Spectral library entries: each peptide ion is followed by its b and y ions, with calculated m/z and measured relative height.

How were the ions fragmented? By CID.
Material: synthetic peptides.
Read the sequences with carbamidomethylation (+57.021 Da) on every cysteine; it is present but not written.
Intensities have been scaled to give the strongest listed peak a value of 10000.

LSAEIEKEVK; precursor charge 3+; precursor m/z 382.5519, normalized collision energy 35
(123.594) 3 y2++
(147.113) 214 y1+
(188.116) 6 y3++
(201.123) 1727 b2+
(246.181) 2235 y2+
(252.163) 68 y4++
(272.160) 35 b3+
(316.684) 52 y5++
(373.226) 999 y6++
(375.224) 98 y3+
(386.216) 31 b7++
(401.203) 217 b4+
(437.748) 591 y7++
(450.737) 855 b8++
(473.266) 10000 y8++
(500.271) 223 b9++
(503.319) 256 y4+
(514.287) 73 b5+
(632.361) 138 y5+
(643.330) 83 b6+
(745.445) 180 y6+
(771.425) 113 b7+
(874.488) 50 y7+
(900.467) 64 b8+

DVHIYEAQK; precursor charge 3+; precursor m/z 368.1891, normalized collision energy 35
(138.089) 87 y2++
(147.113) 1046 y1+
(173.608) 607 y3++
(215.103) 879 b2+
(233.126) 443 b4++
(238.129) 159 y4++
(275.171) 432 y2+
(314.658) 950 b5++
(319.661) 760 y5++
(346.208) 5059 y3+
(352.162) 1019 b3+
(376.203) 329 y6++
(379.179) 1028 b6++
(414.698) 703 b7++
(444.732) 10000 y7++
(465.246) 1340 b4+
(475.251) 3806 y4+
(478.727) 520 b8++
(494.267) 1227 y8++
(628.309) 1141 b5+
(638.314) 414 y5+
(751.398) 56 y6+
(757.352) 227 b6+
(828.389) 95 b7+

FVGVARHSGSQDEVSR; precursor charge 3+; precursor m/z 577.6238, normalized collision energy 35
(175.119) 151 y1+
(181.113) 43 y3++
(247.144) 4869 b2+
(262.151) 467 y2+
(304.166) 1699 b3+
(315.690) 21 b6++
(361.219) 1109 y3+
(367.177) 187 y6++
(384.219) 1270 b7++
(403.234) 592 b4+
(410.693) 311 y7++
(427.735) 1165 b8++
(439.204) 96 y8++
(456.246) 1000 b9++
(482.720) 1471 y9++
(490.262) 7217 y4+
(499.762) 1007 b10++
(551.250) 732 y10++
(563.791) 1368 b11++
(605.289) 2217 y5+
(621.305) 1806 b12++
(629.300) 2200 y11++
(630.372) 995 b6+
(664.819) 10000 y12++
(685.826) 1816 b13++
(714.353) 3999 y13++
(735.360) 1716 b14++
(767.431) 2331 b7+
(778.876) 669 b15++
(792.398) 5459 y15++
(820.380) 907 y7+
(854.463) 110 b8+
(877.401) 1581 y8+
(911.485) 166 b9+
(964.433) 925 y9+
(998.517) 130 b10+
(1101.492) 280 y10+
(1126.575) 43 b11+
(1328.630) 32 y12+

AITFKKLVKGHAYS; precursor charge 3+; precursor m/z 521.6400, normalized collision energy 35
(185.128) 426 b2+
(239.108) 11 y4++
(269.113) 595 y2+
(281.173) 4 b5++
(286.176) 185 b3+
(331.666) 116 y6++
(340.150) 81 y3+
(345.221) 45 b6++
(381.201) 176 y7++
(401.763) 112 b7++
(433.245) 104 b4+
(437.743) 392 y8++
(451.297) 172 b8++
(477.209) 6990 y4+
(534.231) 248 y5+
(561.340) 48 b5+
(565.838) 528 y10++
(612.385) 998 b11++
(639.372) 1423 y11++
(647.903) 4616 b12++
(662.326) 459 y6+
(689.896) 10000 y12++
(729.435) 1578 b13++
(746.438) 157 y13++
(761.394) 205 y7+
(802.519) 131 b7+
(874.478) 122 y8+
(901.587) 120 b8+
(1002.573) 117 y9+
(1029.682) 12 b9+
(1130.668) 4 y10+

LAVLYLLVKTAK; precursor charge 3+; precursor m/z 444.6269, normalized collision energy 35
(147.113) 16 y1+
(185.128) 1261 b2+
(218.150) 16 y2+
(273.684) 39 y5++
(284.197) 301 b3+
(319.198) 75 y3+
(330.226) 53 y6++
(386.768) 51 y7++
(397.281) 104 b4+
(468.300) 489 y8++
(507.342) 13 b9++
(524.842) 2347 y9++
(546.361) 65 y5+
(557.865) 57 b10++
(560.344) 32 b5+
(574.376) 10000 y10++
(609.895) 2010 y11++
(659.445) 68 y6+
(673.428) 39 b6+
(772.529) 38 y7+
(786.512) 21 b7+
(885.581) 10 b8+
(935.592) 24 y8+
(1013.676) 2 b9+
(1114.723) 1 b10+

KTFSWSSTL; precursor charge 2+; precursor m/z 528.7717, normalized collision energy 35
(230.150) 507 b2+
(232.629) 26 b4++
(233.150) 2201 y2+
(320.182) 844 y3+
(325.668) 47 b5++
(369.184) 229 b6++
(377.218) 1398 b3+
(407.214) 3840 y4+
(463.224) 2054 b8++
(464.250) 2417 b4+
(593.293) 1666 y5+
(650.330) 10000 b5+
(680.325) 1700 y6+
(737.362) 2632 b6+
(824.394) 2854 b7+
(827.393) 941 y7+
(925.441) 6685 b8+
(928.441) 64 y8+

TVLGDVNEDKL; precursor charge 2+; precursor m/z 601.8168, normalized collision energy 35
(201.123) 2085 b2+
(260.197) 394 y2+
(314.207) 928 b3+
(359.193) 55 y6++
(371.229) 249 b4+
(375.224) 642 y3+
(445.217) 80 y8++
(486.256) 515 b5+
(501.759) 6533 y9++
(504.266) 372 y4+
(536.269) 735 b10++
(551.293) 147 y10++
(585.324) 952 b6+
(618.309) 956 y5+
(699.367) 276 b7+
(717.378) 634 y6+
(828.410) 610 b8+
(832.405) 726 y7+
(889.426) 4546 y8+
(943.437) 1201 b9+
(1002.510) 10000 y9+
(1071.532) 385 b10+
(1101.579) 50 y10+

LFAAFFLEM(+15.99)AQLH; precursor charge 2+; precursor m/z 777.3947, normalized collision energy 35
(261.160) 851 b2+
(269.161) 855 y2+
(332.197) 1307 b3+
(372.671) 30 y6++
(397.219) 1357 y3+
(403.234) 1851 b4+
(429.213) 9 y7++
(468.257) 2266 y4+
(502.747) 78 y8++
(550.302) 3430 b5+
(576.281) 255 y9++
(611.800) 334 y10++
(615.292) 3679 y5+
(647.318) 1478 y11++
(697.371) 3398 b6+
(744.334) 7549 y6+
(810.455) 3115 b7+
(857.419) 6328 y7+
(939.497) 2212 b8+
(1004.487) 10000 y8+
(1086.533) 2465 b9+
(1151.555) 6172 y9+
(1157.570) 3542 b10+
(1222.593) 1929 y10+
(1285.629) 1860 b11+
(1293.630) 1589 y11+
(1398.713) 1284 b12+
(1440.698) 39 y12+

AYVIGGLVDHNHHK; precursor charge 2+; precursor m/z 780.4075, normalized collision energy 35
(235.108) 1360 b2+
(284.172) 1170 y2+
(334.176) 3091 b3+
(421.231) 1080 y3+
(443.718) 101 y7++
(447.260) 664 b4+
(500.260) 419 y8++
(504.282) 811 b5+
(513.274) 89 b10++
(528.770) 661 y9++
(535.274) 1265 y4+
(557.281) 2605 y10++
(561.303) 2052 b6+
(570.296) 91 b11++
(613.823) 5840 y11++
(638.825) 609 b12++
(663.357) 3745 y12++
(672.332) 10000 y5+
(674.387) 3616 b7+
(707.355) 8613 b13++
(773.456) 685 b8+
(787.359) 1515 y6+
(886.428) 4226 y7+
(888.483) 5781 b9+
(999.512) 1602 y8+
(1025.542) 2076 b10+
(1056.533) 3198 y9+
(1113.555) 8008 y10+
(1139.584) 1675 b11+
(1226.639) 2517 y11+
(1276.643) 5566 b12+
(1325.707) 440 y12+
(1413.702) 554 b13+

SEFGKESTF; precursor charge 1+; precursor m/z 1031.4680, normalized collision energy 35
(364.150) 163 b3+
(421.172) 735 b4+
(483.209) 44 y4+
(549.267) 3091 b5+
(611.304) 1124 y5+
(668.325) 2306 y6+
(678.309) 7241 b6+
(765.341) 3970 b7+
(815.393) 6211 y7+
(866.389) 10000 b8+
(944.436) 193 y8+